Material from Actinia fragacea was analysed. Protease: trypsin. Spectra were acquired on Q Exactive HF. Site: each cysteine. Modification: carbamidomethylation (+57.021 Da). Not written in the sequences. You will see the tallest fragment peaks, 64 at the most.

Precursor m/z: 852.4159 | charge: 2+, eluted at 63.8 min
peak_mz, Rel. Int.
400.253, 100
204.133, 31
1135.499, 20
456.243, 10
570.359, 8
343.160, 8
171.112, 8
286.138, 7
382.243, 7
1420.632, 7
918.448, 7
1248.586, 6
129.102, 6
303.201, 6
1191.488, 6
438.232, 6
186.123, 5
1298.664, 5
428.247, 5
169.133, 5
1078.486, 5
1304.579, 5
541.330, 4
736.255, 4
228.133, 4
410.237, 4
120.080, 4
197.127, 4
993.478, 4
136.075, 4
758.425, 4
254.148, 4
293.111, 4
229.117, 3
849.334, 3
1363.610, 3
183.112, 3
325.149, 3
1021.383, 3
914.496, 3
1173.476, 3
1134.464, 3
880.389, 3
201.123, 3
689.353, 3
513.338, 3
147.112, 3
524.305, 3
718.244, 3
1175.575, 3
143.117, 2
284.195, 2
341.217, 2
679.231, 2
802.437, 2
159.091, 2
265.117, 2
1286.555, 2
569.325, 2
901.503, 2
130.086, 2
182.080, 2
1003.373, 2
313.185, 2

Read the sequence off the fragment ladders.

Neutral precursor mass: 1702.817 Da, from m/z 852.4159 at charge 2+.

y ladder, read from the C-terminal end, beginning with water plus a proton (19.018):
y1 147.112: +128.094 = K
y2 204.133: +57.021 = G
y3 303.201: +99.068 = V
y4 400.253: +97.052 = P
y5 513.338: +113.085 = L/I
y6 570.359: +57.021 = G
y8 758.425: +188.066 = possibly G + M, or S + T (order not shown)
y9 918.448: +160.023 = C(+57.02)
y10 1078.486: +160.038 = C(+57.02)
y11 1135.499: +57.013 = G
y12 1248.586: +113.087 = L/I
y13 1363.610: +115.024 = D
y14 1420.632: +57.022 = G
How far from the last y ion to MH+? 283.19 = residues left unassigned

b ladder as read from the N-terminus, with a proton (1.007) as the base:
b2 171.112: +170.105 = possibly A + V, or G + L/I (order not shown)
b3 284.195: +113.083 = L/I
b4 341.217: +57.022 = G
b5 456.243: +115.026 = D
b6 569.325: +113.082 = L/I
b(n) 1134.464: +565.139 = residues left unassigned
b(n) 1191.488: +57.024 = G
b(n) 1304.579: +113.091 = L/I

Result: (170.105 Da)LGDLGCC(188.066 Da)GLPVGK, incomplete where a mass is shown. Mass does not tell L from I, so L stands for either.

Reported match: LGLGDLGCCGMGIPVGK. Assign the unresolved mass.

LG weighs 170.106, for the gap of 170.105.
GM weighs 188.062, for the gap of 188.066.
Peptide mass: 1702.820 Da (calculated).

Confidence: very high
Assigned peaks: 129.10: y1-H2O, 130.09: y1-NH3, 143.12: a2, 147.11: y1, 169.13: PV-CO internal, 171.11: b2, 186.12: y2-H2O, 197.13: PV internal, 201.12: DL-CO internal, 204.13: y2, 228.13: GLG internal, 229.12: DL internal, 254.15: PVG internal, 284.20: b3, 286.14: LGD internal, 303.20: y3, 341.22: b4, 343.16: GLGD internal, 382.24: y4-H2O, 400.25: y4, 428.25: a5, 438.23: b5-H2O, 456.24: b5, 513.34: y5, 541.33: a6, 569.33: b6, 570.36: y6, 758.43: y8, 918.45: y9, 1078.49: y10, 1134.46: b11, 1135.50: y11, 1173.48: b12-H2O, 1191.49: b12, 1248.59: y12, 1286.56: b13-H2O, 1304.58: b13, 1363.61: y13, 1420.63: y14